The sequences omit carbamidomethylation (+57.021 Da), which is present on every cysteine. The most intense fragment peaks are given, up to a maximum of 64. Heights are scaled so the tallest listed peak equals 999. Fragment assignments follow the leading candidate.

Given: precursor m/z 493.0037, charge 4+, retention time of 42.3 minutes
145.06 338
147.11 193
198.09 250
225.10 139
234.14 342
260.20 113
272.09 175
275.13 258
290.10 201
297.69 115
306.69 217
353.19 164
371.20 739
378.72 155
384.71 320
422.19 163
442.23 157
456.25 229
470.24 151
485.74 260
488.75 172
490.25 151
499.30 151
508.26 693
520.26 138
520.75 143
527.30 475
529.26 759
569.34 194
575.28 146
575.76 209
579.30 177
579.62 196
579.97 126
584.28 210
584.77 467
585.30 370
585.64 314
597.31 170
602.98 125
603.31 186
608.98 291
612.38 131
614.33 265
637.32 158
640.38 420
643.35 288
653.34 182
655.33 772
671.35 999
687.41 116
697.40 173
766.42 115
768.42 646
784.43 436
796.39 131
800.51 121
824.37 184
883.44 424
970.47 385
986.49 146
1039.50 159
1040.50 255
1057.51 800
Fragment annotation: b2 at 145.06, y1 at 147.11, b3-18 at 198.09, internal HS at 225.10, y2 at 234.14, internal SSD-18 at 272.09, internal HH at 275.13, internal SSD at 290.10, y3-18 at 353.19, y3 at 371.20, y6^2 at 384.71, internal FHH at 422.19, y7^2 at 442.23, internal LRGE at 456.25, y8^2 at 485.74, parent-17^4 at 488.75, y4-18 at 490.25, y4 at 508.26, y9-18^2 at 520.26, y9-18^2 M+1 at 520.75, y9^2 at 529.26, y10-18^2 at 584.28, y10-17^2 at 584.77, y16^3 at 608.98, y5-18 at 637.32, a7 at 643.35, b7-18 at 653.34, y5 at 655.33, b7 at 671.35, b8-18 at 766.42, b8 at 784.43, y7 at 883.44, y8 at 970.47, y9-18 at 1039.50, y9 at 1057.51
Proposed sequence: GSALRGELQSSDLFHHSK
Assignment confidence: near certain, 99%
Mods: none | Elemental formula: C84H133N27O28 | Calculated mass: 1967.9813 Da | Precursor error: +2.2 ppm

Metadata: Sample: Homo sapiens. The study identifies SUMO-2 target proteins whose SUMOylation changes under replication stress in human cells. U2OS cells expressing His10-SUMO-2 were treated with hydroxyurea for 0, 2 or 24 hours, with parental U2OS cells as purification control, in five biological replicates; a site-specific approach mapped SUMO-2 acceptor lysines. The sample: strain: U2OS; treatment: untreated; time: 0 h; extract: His10-SUMO-2 conjugate purification (denaturing). Peptides were generated by digestion with trypsin. Fragmentation was carried out by HCD.